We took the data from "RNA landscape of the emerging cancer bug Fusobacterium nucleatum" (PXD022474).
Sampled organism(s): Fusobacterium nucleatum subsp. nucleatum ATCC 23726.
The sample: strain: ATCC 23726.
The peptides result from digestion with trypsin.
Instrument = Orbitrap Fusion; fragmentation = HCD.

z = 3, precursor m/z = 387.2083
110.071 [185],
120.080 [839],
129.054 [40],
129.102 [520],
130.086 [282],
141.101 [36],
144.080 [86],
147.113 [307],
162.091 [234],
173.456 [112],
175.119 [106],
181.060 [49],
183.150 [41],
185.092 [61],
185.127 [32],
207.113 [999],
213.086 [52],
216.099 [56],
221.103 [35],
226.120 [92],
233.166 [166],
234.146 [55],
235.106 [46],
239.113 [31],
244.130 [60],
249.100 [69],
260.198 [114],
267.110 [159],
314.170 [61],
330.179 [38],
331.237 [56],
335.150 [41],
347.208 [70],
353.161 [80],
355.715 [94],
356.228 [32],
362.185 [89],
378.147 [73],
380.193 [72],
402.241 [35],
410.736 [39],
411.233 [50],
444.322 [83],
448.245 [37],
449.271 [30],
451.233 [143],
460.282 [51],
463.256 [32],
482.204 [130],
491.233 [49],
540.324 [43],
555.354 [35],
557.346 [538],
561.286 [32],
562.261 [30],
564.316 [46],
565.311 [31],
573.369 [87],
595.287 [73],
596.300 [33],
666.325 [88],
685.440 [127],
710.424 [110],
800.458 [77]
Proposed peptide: SFSQHELALK
Confidence: 0.99
Other candidates: none found
Mods: none | Elemental formula: C52H82N14O16 | Monoisotopic mass: 1158.6033 Da | Precursor mass error: -0.2 ppm | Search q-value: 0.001 | Protein's organism: Fusobacterium nucleatum | Order taken from the database: S1-F2, S3-Q4
Peak annotations: 110.07 [immonium H]; 120.08 [immonium F]; 129.10 [y1-H2O+]; 130.09 [y1-NH3+]; 147.11 [y1+]; 207.11 [a2+]; 216.10 [internal SQ]; 235.11 [b2+]; 239.11 [internal HE-CO]; 249.10 [internal HE-H2O]; 260.20 [y2+]; 267.11 [internal HE]; 314.17 [internal ELA]; 331.24 [y3+]; 335.15 [internal SQH-H2O]; 353.16 [internal SQH]; 355.72 [y6++]; 362.19 [internal HEL-H2O]; 380.19 [internal HEL]; 410.74 [y7-H2O++]; 411.23 [y7-NH3++]; 444.32 [y4+]; 451.23 [internal HELA]; 463.26 [y8++]; 482.20 [internal SQHE]; 555.35 [y5-H2O+]; 573.37 [y5+]; 710.42 [y6+]